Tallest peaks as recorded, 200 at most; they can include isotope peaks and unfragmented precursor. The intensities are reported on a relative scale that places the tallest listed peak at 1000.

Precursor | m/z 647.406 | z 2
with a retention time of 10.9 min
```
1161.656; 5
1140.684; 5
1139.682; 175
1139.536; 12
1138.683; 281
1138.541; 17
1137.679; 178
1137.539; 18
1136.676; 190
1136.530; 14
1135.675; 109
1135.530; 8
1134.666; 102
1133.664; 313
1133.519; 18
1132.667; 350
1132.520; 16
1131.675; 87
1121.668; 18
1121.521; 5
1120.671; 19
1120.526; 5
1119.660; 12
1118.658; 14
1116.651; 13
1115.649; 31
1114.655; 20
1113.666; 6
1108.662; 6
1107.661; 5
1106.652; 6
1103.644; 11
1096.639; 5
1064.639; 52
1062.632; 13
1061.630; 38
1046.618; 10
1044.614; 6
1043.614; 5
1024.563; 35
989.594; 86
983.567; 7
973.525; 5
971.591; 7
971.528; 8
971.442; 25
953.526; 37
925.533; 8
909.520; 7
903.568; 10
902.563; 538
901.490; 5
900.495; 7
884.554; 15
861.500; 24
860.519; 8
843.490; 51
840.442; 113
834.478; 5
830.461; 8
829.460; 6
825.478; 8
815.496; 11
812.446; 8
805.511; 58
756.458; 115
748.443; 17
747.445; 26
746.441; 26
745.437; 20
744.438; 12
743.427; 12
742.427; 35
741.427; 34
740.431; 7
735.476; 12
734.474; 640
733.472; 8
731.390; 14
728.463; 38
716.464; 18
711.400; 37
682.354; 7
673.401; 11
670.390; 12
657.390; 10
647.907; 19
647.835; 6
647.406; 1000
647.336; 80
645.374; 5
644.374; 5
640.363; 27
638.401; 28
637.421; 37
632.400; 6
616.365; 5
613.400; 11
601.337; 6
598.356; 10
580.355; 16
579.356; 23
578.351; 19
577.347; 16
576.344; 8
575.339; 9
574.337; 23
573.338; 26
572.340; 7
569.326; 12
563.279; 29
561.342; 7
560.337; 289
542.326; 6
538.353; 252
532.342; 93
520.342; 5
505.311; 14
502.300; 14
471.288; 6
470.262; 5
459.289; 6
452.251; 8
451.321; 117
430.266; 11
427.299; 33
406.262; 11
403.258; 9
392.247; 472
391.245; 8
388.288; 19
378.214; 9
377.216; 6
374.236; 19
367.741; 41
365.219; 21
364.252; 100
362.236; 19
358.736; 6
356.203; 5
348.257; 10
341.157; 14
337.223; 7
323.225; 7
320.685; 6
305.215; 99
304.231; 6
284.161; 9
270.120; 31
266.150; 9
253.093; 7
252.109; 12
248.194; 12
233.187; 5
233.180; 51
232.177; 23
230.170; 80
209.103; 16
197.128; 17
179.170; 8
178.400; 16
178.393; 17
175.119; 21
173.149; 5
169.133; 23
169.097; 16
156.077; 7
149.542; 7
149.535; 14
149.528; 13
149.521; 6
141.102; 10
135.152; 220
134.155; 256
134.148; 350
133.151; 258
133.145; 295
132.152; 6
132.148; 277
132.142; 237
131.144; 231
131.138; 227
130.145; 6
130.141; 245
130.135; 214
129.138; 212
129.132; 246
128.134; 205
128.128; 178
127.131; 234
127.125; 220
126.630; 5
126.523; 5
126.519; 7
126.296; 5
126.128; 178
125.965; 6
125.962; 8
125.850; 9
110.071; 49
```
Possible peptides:
1) (tmtpro)-SPAPVSK(tmtpro): 0.99
Mods: a TMTpro tag on the N-terminus and a TMTpro tag on K7
Elemental formula: C46[13C]14H102N10[15N]4O16
Monoisotopic mass: 1292.7949 Da
Intensity explained: 69%
Bond coverage: 6 of 6
Protein: Actin-binding protein (ABP1, P15891)
Neutral mass: 1292.797 Da
Labelled peaks:
tag reporter	126.128
tag reporter	127.125
tag reporter	127.131
tag reporter	128.128
tag reporter	128.134
tag reporter	129.132
tag reporter	129.138
tag reporter	130.135
tag reporter	130.141
tag reporter	130.145
tag reporter	131.138
tag reporter	131.144
tag reporter	132.142
tag reporter	132.148
tag reporter	132.152
tag reporter	133.145
tag reporter	133.151
tag reporter	134.148
tag reporter	134.155
tag reporter	135.152
internal PA-CO	141.102
internal PA	169.097
internal PV-CO	169.133
internal PV	197.128
internal PAP	266.150
internal PVS	284.161
cleaved tag	305.215
y4-H2O^2	358.736
a1	364.252
internal PAPV	365.219
y4^2	367.741
b1	392.247
y5^2	403.258
y1	451.321
internal PAPVS	452.251
b2-H2O	471.288
y2-H2O	520.342
a3	532.342
y2	538.353
b3-H2O	542.326
b3	560.337
b3 M+1	561.342
y3	637.421
prec-H2O^2	638.401
prec^2	647.406
prec^2 M+1	647.907
b4	657.390
y4-H2O	716.464
a5	728.463
y4	734.474
y4 M+1	735.476
b5	756.458
y5	805.511
a6	815.496
b6-H2O	825.478
b6	843.490
y6-H2O	884.554
y6	902.563
y6 M+1	903.568

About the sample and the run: The sample material stems from Saccharomyces cerevisiae. Sample conditions: strain: W303; material: cells; genotype: wild type; medium: YEPD (yeast extract, peptone, glucose); method: TMT isobaric labelling. Peptides were generated by digestion with trypsin. Fragmentation type: HCD.